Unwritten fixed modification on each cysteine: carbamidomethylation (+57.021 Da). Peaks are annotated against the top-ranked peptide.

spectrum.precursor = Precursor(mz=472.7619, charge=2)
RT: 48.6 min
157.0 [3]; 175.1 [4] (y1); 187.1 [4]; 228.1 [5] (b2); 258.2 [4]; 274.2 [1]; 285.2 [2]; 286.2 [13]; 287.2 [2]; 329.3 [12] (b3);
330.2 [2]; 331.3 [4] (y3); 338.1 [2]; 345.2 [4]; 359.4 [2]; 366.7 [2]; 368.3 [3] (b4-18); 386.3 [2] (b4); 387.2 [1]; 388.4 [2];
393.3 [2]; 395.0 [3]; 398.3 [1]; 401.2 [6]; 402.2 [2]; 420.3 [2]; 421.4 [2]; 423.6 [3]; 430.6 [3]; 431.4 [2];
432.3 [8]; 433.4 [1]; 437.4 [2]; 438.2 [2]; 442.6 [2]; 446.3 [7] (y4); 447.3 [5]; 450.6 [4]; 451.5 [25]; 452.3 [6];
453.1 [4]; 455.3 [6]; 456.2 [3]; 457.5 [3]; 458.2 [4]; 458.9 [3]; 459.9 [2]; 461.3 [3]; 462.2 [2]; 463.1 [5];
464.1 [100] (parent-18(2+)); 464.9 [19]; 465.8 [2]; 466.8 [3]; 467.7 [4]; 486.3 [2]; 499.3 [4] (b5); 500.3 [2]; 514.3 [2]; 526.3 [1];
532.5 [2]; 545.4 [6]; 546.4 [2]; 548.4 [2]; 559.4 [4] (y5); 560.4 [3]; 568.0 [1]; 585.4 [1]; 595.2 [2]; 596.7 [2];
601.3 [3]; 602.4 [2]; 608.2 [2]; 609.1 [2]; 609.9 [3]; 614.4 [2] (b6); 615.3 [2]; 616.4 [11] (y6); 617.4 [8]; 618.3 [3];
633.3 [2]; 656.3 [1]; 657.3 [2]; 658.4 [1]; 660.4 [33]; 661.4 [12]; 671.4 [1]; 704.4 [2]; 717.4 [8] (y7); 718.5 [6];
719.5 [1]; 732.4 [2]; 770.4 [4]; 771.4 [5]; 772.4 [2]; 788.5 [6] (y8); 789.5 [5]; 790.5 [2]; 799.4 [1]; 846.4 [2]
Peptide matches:
* (carb)-LATGLDGVR | fairly confident, 90%
Modifications: carbamylation on the N-terminus
Calculated monoisotopic mass: 943.5087 Da
Error: +0.6 ppm
Share of listed intensity explained: 35%
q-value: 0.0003
Source protein: Opioid binding protein/cell adhesion molecule-like (Opcml, G5E8G3)

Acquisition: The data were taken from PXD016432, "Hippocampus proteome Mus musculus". Material from Mus musculus was analysed. Digested with trypsin. Fragmentation was carried out by CID, with Orbitrap Fusion ETD as the instrument. Fragment masses are of low resolution, good to about 0.5 m/z.